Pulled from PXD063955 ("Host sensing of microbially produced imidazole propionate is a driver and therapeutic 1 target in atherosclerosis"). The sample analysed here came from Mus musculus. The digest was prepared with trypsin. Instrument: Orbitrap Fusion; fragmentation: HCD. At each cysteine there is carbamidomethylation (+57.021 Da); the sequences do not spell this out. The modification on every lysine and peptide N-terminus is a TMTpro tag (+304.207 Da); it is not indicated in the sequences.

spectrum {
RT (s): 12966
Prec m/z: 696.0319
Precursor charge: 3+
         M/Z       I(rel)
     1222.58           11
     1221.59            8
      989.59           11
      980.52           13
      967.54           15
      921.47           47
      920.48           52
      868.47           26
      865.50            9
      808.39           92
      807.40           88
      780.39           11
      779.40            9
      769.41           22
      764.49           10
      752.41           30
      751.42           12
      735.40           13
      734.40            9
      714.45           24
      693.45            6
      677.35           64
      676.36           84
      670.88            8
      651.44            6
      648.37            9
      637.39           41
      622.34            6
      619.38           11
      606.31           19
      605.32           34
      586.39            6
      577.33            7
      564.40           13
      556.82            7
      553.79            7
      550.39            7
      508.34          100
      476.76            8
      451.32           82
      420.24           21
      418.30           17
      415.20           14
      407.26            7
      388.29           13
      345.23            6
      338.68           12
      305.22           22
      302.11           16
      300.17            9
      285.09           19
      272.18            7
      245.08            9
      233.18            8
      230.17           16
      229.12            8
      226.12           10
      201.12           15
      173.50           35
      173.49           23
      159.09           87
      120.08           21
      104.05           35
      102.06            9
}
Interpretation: DGQAMLWDLN[+0.9840]EGK, probability 0.98
Monoisotopic mass: 2085.0698 Da
Precursor mass error: +2.0 ppm
Backbone bonds with an ion: 11 of 12
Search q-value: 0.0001
Protein: Small ribosomal subunit protein RACK1 (Rack1, P68040)
Organism: Mus musculus
Identified fragments: Imm-E at 102.06; Imm-M at 104.05; Imm-W at 159.09; internal DL-28 at 201.12; internal DL at 229.12; internal N[+0.9840]E at 245.08; internal LW-28 at 272.18; internal LW at 300.17; internal WD at 302.11; whole tag at 305.22; internal LWD at 415.20; b1 at 420.24; y1 at 451.32; y2 at 508.34; a3 at 577.33; b3 at 605.32; y3-18 at 619.38; y3 at 637.39; a4 at 648.37; b4 at 676.36; y4-18 at 734.40; y4 at 752.41; a5 at 779.40; b5 at 807.40; y5 at 865.50; b6 at 920.48; y6 at 980.52; b8 at 1221.59; b8 isotope at 1222.58